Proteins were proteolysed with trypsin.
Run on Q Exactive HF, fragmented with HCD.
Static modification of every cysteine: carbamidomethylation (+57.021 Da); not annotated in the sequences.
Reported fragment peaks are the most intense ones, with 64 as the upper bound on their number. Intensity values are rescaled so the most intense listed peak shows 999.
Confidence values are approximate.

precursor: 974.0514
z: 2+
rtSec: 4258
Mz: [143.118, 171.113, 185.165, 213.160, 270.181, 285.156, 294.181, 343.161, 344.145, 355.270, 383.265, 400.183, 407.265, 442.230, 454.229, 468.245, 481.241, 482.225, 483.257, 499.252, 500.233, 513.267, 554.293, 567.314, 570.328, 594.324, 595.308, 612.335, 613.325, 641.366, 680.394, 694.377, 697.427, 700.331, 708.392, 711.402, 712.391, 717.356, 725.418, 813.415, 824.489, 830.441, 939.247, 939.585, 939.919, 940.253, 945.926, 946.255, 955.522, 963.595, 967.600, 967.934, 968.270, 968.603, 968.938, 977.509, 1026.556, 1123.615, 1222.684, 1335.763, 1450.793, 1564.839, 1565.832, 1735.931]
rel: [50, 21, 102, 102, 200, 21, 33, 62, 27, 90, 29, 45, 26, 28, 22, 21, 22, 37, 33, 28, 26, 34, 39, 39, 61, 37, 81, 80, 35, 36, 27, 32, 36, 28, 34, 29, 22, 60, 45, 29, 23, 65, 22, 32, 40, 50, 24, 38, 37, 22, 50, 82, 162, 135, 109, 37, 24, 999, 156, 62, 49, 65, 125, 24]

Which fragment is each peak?
1123.62,y10
270.18,b3
1222.68,y11
185.17,a2
213.16,b2
355.27,a4
595.31,b6-NH3
612.34,b6
1564.84,y14
343.16,internal-IND
1335.76,y12
570.33,y4
143.12,internal-GI-CO
1450.79,y13
725.42,b7
400.18,internal-GIND
554.29,internal-PASNLA
594.32,b6-H2O
955.52,y8
641.37,y5
697.43,a7
708.39,b7-NH3
294.18,y2
483.26,internal-PASNL
383.27,b4
442.23,internal-NDLV
407.27,y3
1026.56,y9
824.49,b8
171.11,internal-GI
285.16,internal-GIN

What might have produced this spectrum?
LVGINDLVPASNLAYLFK
P(correct): 99%